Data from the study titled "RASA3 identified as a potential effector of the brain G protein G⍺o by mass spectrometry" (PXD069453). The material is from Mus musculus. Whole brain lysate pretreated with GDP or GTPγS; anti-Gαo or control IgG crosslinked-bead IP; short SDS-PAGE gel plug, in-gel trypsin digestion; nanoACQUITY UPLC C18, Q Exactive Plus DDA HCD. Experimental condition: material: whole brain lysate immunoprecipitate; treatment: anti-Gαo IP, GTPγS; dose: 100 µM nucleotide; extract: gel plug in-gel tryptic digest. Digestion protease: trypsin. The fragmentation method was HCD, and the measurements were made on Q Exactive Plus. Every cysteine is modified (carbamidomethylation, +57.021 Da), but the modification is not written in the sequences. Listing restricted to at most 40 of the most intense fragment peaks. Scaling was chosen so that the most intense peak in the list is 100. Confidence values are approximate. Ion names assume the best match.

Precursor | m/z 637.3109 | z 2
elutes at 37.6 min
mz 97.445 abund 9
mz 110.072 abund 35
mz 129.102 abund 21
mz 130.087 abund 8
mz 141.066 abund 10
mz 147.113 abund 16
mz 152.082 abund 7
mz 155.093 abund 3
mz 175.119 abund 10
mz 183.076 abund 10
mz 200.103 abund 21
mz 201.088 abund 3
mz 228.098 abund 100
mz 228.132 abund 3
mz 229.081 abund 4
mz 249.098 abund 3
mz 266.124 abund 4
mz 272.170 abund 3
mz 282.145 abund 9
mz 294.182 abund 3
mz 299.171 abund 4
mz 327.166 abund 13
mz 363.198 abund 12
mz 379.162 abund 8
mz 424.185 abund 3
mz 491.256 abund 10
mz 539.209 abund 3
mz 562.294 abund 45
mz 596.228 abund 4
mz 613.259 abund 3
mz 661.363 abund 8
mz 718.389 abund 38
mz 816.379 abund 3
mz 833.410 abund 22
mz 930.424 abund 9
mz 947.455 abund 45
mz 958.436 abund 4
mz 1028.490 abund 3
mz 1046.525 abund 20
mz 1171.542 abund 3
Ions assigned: y1 +R (175.119), y3 +ST (363.198), y4 +Q (491.256), y5 +A (562.294), y6 +V (661.363), y7 +G (718.389), y8 +D (833.410), y9 +N (947.455), y10 +V (1046.525), b2 +[Delta:H(2)C(2)]-SN (228.098), b3 +V (327.166), b6 +NDG (613.259), y8-NH3 (816.379), y9-NH3 (930.424), b4-NH3 (424.185), b5-NH3 (539.209), b6-NH3 (596.228), a2 (200.103), a3 (299.171), internal GVA (228.132)
Plausible peptides: {"[Delta:H(2)C(2)]-SNVNDGVAQSTR": "moderate"}
Measured neutral mass: 1272.607 Da